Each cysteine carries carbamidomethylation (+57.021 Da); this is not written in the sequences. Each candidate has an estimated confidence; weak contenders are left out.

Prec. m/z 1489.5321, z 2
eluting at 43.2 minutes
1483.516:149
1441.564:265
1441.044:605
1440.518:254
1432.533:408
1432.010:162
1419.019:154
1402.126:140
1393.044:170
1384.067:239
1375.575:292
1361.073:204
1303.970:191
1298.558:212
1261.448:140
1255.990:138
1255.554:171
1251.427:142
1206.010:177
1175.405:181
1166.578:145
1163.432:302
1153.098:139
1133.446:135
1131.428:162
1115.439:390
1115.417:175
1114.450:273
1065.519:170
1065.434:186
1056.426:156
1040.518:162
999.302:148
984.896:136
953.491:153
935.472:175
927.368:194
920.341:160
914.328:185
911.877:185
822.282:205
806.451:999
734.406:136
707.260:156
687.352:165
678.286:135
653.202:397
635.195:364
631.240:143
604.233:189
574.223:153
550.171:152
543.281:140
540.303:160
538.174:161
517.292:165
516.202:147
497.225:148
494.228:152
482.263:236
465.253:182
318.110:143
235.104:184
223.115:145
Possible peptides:
1) DGDSYDPYDFS[Phospho]DT[Phospho]EEEM[Oxidation]PQVHTPK (70%)
2) DGDSYDPY[Phospho]DFSDT[Phospho]EEEM[Oxidation]PQVHTPK (10%)
3) DGDSYDPY[Phospho]DFS[Phospho]DTEEEM[Oxidation]PQVHTPK (5%)
4) none of these (15%)
The fragments leave the site open.
Protein match: DNA replication licensing factor MCM3 (MCM3, P25205)
Protein's organism: Homo sapiens
Labelled peaks under the best match:
482.263,y_4
806.451,y_7
953.491,y_8
1163.432,y_18++
1432.010,y_23++
538.174,b_5
653.202,b_6
1175.405,b_10
465.253,y_4-NH3
935.472,y_8-H2O
1114.450,y_18-H3PO4++
1131.428,y_18-CH4SO++
635.195,b_6-H2O
1440.518,prec-H3PO4++

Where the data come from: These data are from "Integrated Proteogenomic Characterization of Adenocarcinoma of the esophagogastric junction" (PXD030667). The sample was sourced from Homo sapiens. enzyme=trypsin. Instrument of acquisition: autoflex.